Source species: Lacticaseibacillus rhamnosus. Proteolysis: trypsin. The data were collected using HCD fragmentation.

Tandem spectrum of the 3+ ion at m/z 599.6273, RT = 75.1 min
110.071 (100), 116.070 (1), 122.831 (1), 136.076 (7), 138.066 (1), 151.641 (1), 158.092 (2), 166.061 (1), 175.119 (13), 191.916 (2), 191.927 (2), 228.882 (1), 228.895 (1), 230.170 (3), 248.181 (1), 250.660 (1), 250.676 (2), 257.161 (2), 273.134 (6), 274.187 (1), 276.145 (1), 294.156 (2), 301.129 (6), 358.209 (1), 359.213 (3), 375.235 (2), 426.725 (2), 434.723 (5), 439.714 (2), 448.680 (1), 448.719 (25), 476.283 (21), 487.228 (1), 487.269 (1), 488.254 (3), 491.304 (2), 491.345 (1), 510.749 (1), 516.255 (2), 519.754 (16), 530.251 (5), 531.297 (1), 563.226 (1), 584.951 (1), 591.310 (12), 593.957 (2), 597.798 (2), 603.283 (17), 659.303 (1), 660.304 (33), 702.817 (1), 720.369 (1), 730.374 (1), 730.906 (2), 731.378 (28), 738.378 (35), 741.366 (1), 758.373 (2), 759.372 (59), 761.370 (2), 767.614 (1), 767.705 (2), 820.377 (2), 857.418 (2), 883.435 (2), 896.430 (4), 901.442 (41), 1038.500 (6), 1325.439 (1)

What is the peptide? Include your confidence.
[+229.1629]-EEN[+0.9840]GVHYFDTTVR (prob. 0.99)

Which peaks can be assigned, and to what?
y1 (175.119) | y2 (274.187) | y3 (375.235) | y4 (476.283) | y5 (591.310) | y6 (738.378) | y7 (901.442) | y8 (1038.500) | y8^2 (519.754) | y10^2 (597.798) | b1 (359.213) | b2 (488.254) | b3 (603.283) | b4 (660.304) | b5 (759.372) | b6 (896.430) | b6^2 (448.719) | b7^2 (530.251) | y1-17 (158.092) | y2-17 (257.161) | y3-17 (358.209) | y6-18 (720.369) | y7-18 (883.435) | y8-18^2 (510.749) | b5-18 (741.366) | b6-18^2 (439.714) | b10-18^2 (702.817) | a5 (731.378) | precursor-17^3 (593.957) | int HY-28 (273.134) | int GVH (294.156) | int HY (301.129) | int HYFD (563.226) | Imm-H (110.071) | Imm-Y (136.076) | intact tag (230.170)

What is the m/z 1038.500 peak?
m/z 1038.500: y8, the last 8 residues (HYFDTTVR), charge 1+.